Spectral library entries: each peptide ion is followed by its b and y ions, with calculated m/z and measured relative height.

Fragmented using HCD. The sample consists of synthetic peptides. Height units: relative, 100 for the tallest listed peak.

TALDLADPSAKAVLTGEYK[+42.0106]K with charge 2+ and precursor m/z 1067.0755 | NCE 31
1433.80 / 100 "y13"
401.20 / 62 "b4"
717.40 / 54 "y13++"
880.48 / 39 "y7"
317.22 / 31 "y2"
173.09 / 29 "b2"
1050.58 / 27 "y9"
767.39 / 22 "y6"
480.28 / 18 "y3"
666.35 / 18 "y5"
979.55 / 18 "y8"
1548.83 / 18 "y14"
1619.86 / 17 "y15"
866.98 / 16 "y16++"
514.29 / 15 "b5"
700.35 / 15 "b7"
1178.68 / 14 "y10"
286.18 / 13 "b3"
981.03 / 11 "y18++"
1253.67 / 11 "b13"
585.32 / 9 "b6"
1154.61 / 9 "b12"
1249.72 / 9 "y11"
1336.75 / 9 "y12"
147.11 / 8 "y1"
924.49 / 8 "y17++"
774.92 / 6 "y14++"
810.44 / 5 "y15++"
1366.76 / 4 "b14"
609.32 / 2 "y4"

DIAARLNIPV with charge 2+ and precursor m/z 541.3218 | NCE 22
215.14 / 100 "y2"
867.50 / 72 "b8"
853.53 / 11 "y8"
229.12 / 7 "b2"
754.42 / 6 "b7"
434.26 / 5 "b8++"
482.78 / 5 "b9++"
328.22 / 3 "y3"
300.16 / 2 "b3"
377.71 / 2 "b7++"
427.27 / 2 "y8++"
782.49 / 2 "y7"
711.45 / 1 "y6"

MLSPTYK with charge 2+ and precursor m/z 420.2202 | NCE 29
595.31 / 100 "y5"
508.28 / 53 "y4"
708.39 / 46 "y6"
310.18 / 38 "y2"
245.13 / 21 "b2"
147.11 / 16 "y1"
411.22 / 16 "y3"
332.16 / 6 "b3"
254.64 / 4 "y4++"

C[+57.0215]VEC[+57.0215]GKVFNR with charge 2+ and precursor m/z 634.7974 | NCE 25
1009.49 / 100 "y8"
260.11 / 63 "b2"
505.25 / 62 "y8++"
880.45 / 49 "y7"
535.30 / 46 "y4"
436.23 / 40 "y3"
389.15 / 37 "b3"
833.36 / 33 "b7"
440.73 / 28 "y7++"
720.42 / 26 "y6"
554.78 / 24 "y9++"
175.12 / 16 "y1"
606.20 / 16 "b5"

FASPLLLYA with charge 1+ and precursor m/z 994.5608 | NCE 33
629.37 / 100 "b6"
516.28 / 70 "b5"
742.45 / 38 "b7"
306.14 / 36 "b3"
253.12 / 30 "y2"
689.42 / 25 "y6"
403.20 / 18 "b4"
219.11 / 16 "b2"
905.51 / 7 "b8"

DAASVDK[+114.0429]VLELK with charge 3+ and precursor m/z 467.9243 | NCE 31
187.07 / 100 "b2"
502.32 / 78 "y4"
260.20 / 62 "y2"
958.56 / 56 "y7"
601.39 / 53 "y5"
147.11 / 47 "y1"
389.24 / 31 "y3"
572.83 / 26 "y9++"
529.32 / 25 "y8++"
258.11 / 20 "b3"
843.53 / 20 "y6"
479.78 / 19 "y7++"
608.35 / 19 "y10++"
422.27 / 8 "y6++"
1057.63 / 8 "y8"
345.14 / 7 "b4"
801.37 / 4 "b7"

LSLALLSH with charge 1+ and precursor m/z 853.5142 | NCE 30
243.11 / 100 "y2"
498.33 / 17 "b5"
611.41 / 15 "b6"
385.24 / 14 "b4"
201.12 / 9 "b2"
314.21 / 8 "b3"
740.43 / 6 "y7"
156.08 / 4 "y1"

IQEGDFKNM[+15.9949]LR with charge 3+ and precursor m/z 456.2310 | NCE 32
549.28 / 100 "y4"
412.73 / 98 "y6++"
563.27 / 65 "y9++"
498.75 / 51 "y8++"
242.15 / 44 "b2"
677.38 / 36 "y5"
175.12 / 32 "y1"
339.19 / 25 "y5++"
627.30 / 21 "y10++"
824.44 / 21 "y6"
288.20 / 18 "y2"
435.24 / 16 "y3"
996.49 / 15 "y8"
470.24 / 9 "y7++"
371.19 / 4 "b3"
939.47 / 4 "y7"
1125.54 / 4 "y9"
543.24 / 1 "b5"

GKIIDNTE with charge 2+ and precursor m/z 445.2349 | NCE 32
186.12 / 100 "b2"
148.06 / 92 "y1"
299.21 / 65 "b3"
249.11 / 54 "y2"
412.29 / 44 "b4"
527.32 / 25 "b5"
641.36 / 14 "b6"
742.41 / 8 "b7"